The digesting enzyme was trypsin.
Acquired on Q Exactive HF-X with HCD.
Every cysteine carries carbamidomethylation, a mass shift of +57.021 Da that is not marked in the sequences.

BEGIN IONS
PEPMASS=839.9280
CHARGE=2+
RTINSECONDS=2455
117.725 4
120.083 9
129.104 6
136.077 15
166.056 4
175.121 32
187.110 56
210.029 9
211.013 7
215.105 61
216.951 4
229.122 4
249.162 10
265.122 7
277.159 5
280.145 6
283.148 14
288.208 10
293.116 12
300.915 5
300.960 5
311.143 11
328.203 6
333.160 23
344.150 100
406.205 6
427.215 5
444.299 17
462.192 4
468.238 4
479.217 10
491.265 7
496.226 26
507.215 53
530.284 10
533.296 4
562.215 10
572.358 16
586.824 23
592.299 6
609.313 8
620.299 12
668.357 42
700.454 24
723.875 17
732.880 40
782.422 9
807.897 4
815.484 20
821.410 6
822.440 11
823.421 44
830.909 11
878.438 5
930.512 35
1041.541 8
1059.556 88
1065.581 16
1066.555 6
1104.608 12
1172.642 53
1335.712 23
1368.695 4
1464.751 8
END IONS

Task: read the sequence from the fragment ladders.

The precursor sits at m/z 839.9280 with charge 2+, so the neutral mass is 1677.841 Da.

y series, C-terminal residue first, counted from water plus a proton (19.018):
y1 175.121: +156.103 = R
y2 288.208: +113.087 = L/I
y(n) 444.299: +156.091 = maybe R, or G + V; order not shown
y(n) 572.358: +128.059 = Q
y(n) 700.454: +128.096 = K
y(n) 815.484: +115.030 = D
y(n) 930.512: +115.028 = D
y(n) 1059.556: +129.044 = E
y(n) 1172.642: +113.086 = L/I
y(n) 1335.712: +163.070 = Y
y(n) 1464.751: +129.039 = E
End of the y ladder to MH+: 214.10 = maybe D + V; order not shown

Series: b; read from: N-terminus; start: a proton (1.007):
b2 215.105: +214.098 = maybe D + V; order not shown
b3 344.150: +129.045 = E
b4 507.215: +163.065 = Y
b5 620.299: +113.084 = L/I

That gives (214.098 Da)EYLEDDKQ(156.091 Da)LR; these steps do not settle the rest. Each L may be isoleucine.

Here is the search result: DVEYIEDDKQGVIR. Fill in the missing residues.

Gap 214.098 -> DV (214.095)
Gap 156.091 -> GV (156.090)
Its calculated mass is 1677.821 Da, and the precursor gives 1677.841.

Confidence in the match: 99%
Peak annotations:
y1 175.121
y2 288.208
y4 444.299
y5 572.358
y6 700.454
y7 815.484
y8 930.512
y9 1059.556
y9^2 530.284
y10 1172.642
y10^2 586.824
y11 1335.712
y11^2 668.357
y12 1464.751
y12^2 732.880
y13^2 782.422
b2 215.105
b3 344.150
b4 507.215
b5 620.299
y9-H2O 1041.541
y12-H2O^2 723.875
a2 187.110
a4 479.217
internal-VE 229.122
internal-YI-CO 249.162
internal-EY-CO 265.122
internal-YI 277.159
internal-EY 293.116
internal-EYI 406.205
imm Y 136.077